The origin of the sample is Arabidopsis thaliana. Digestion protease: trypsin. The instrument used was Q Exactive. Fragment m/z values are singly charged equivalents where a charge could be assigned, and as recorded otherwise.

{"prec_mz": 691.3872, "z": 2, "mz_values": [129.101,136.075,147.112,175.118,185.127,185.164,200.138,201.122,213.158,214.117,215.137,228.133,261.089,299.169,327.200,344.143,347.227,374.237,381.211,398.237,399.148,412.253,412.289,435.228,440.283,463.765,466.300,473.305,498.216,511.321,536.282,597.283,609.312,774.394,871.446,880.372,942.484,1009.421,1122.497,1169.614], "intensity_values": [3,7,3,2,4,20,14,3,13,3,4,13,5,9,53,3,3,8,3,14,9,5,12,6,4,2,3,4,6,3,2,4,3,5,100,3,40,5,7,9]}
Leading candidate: IVNIAPGEDVVQK
Match confidence: 99%
Chemical formula: C61H104N16O20
Calculated monoisotopic mass: 1380.7613 Da
Intensity explained: 85%
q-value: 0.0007
Neutral mass: 1380.760 Da
Order not fixed by the main ion series: I1-V2, G7-D9, V11-Q12
Fragment annotation:
129.101	y1-H2O
147.112	y1
185.127	int(IA)
185.164	a2
200.138	int(NI-CO)
213.158	b2
214.117	int(VN)
228.133	int(NI)
299.169	int(NIA)
327.200	b3
344.143	int(EDV)
374.237	y3
398.237	int(VNIA)
399.148	int(PGED)
412.289	a4
440.283	b4
473.305	y4
498.216	int(PGEDV)
511.321	b5
597.283	int(PGEDVV)
774.394	y7
871.446	y8
942.484	y9
1169.614	y11